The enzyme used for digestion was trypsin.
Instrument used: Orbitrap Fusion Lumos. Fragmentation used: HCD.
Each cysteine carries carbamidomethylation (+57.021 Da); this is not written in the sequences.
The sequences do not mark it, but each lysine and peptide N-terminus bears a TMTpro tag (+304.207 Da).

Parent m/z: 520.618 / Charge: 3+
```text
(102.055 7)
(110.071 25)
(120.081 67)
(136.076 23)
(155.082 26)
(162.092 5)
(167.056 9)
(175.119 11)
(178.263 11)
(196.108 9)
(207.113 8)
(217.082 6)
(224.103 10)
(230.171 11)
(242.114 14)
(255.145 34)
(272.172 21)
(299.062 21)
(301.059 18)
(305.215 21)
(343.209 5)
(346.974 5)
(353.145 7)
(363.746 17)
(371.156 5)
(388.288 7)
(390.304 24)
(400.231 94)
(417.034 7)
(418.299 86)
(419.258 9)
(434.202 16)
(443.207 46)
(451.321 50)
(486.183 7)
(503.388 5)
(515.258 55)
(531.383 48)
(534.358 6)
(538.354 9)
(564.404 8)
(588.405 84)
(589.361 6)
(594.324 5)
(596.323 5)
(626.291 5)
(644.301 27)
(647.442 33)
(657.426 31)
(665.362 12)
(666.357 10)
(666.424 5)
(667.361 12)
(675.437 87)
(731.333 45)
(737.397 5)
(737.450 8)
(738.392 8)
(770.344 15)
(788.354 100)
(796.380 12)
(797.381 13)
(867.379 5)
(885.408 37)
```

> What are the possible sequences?
LLGSPGSEDGAPR
Confidence: 99%
Alternative assignments: none in contention

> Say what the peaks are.
102.055: immonium E
155.082: int(PG)
175.119: y1
217.082: int(SE)
224.103: int(GSP-H2O)
242.114: int(GSP)
255.145: y2-NH3
272.172: y2
305.215: cleaved tag
343.209: y3
371.156: int(PGSE)
390.304: a1
400.231: y4
418.299: b1
434.202: y9-H2O 2+
443.207: y9 2+
486.183: int(PGSED)
503.388: a2
515.258: y5
531.383: b2
588.405: b3
626.291: y6-H2O
644.301: y6
647.442: a4
657.426: b4-H2O
675.437: b4
731.333: y7
770.344: y8-H2O
788.354: y8
885.408: y9

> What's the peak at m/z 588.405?
m/z 588.405 is b3: the first 3 residues (LLG), charge 1+.

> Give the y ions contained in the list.
y1, y2, y3, y4, y5, y6, y7, y8 and y9.